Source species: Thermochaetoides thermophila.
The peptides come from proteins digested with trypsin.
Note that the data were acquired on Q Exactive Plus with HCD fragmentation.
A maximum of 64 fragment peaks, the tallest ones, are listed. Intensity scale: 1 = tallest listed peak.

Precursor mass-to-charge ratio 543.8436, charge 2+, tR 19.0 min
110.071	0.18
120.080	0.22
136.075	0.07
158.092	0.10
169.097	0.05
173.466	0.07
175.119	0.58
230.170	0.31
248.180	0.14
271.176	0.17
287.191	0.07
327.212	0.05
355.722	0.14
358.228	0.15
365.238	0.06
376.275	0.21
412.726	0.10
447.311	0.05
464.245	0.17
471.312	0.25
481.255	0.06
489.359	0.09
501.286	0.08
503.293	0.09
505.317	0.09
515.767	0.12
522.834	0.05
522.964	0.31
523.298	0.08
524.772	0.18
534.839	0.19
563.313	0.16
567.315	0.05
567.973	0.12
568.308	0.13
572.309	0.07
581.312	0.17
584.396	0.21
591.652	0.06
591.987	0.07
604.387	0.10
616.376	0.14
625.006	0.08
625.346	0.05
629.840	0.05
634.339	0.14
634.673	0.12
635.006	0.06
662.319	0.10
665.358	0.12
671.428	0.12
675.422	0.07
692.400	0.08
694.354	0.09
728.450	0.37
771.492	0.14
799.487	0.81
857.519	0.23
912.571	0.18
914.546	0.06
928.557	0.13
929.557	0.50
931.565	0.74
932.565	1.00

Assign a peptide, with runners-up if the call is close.
(+229.16)-GAILSGAIR (prob. 0.99)

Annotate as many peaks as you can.
y1 at 175.119; y5 at 503.293; y6 at 616.376; y7++ at 365.238; b1 at 287.191; b2 at 358.228; b3 at 471.312; b4 at 584.396; b5 at 671.428; b6 at 728.450; b7 at 799.487; b8 at 912.571; y1-NH3 at 158.092; y2-NH3 at 271.176; a7 at 771.492; precursor-H2O++ at 534.839; cleaved tag at 230.170

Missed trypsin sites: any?
No site was missed.